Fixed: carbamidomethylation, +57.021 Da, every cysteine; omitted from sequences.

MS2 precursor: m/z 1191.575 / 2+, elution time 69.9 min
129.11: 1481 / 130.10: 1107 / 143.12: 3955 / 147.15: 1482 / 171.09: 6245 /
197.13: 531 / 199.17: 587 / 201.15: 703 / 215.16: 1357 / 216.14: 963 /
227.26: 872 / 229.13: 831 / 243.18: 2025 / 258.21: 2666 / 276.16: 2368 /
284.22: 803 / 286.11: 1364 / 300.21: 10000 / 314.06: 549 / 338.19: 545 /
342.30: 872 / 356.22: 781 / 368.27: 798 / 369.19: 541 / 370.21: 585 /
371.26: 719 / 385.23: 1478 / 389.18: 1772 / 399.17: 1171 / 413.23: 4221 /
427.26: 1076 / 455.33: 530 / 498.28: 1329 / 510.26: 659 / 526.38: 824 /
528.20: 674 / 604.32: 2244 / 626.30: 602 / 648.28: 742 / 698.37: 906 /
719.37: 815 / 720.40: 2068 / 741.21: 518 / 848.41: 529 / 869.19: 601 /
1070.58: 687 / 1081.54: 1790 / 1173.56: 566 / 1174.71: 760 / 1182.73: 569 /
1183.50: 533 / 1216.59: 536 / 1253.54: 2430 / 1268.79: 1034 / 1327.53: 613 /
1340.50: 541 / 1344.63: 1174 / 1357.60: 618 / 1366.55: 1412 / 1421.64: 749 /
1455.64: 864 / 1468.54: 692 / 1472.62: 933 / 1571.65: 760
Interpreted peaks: -
Top candidate: no reliable match

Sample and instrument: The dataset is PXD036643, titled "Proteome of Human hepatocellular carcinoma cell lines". Organism(s): Homo sapiens. Recorded for this sample: run type: fraction series; strain: HCCLM3; material: cultured cells; health: hepatocellular carcinoma; medium: DMEM with 10% fetal bovine serum; extract: whole-cell lysate tryptic peptides, high-pH reversed-phase fractionated; fraction: 3. The protein sample was treated with trypsin for digestion. Spectra were acquired by HCD fragmentation; the instrument was Q Exactive HF. MS2 resolution: low (0.5 m/z tolerance).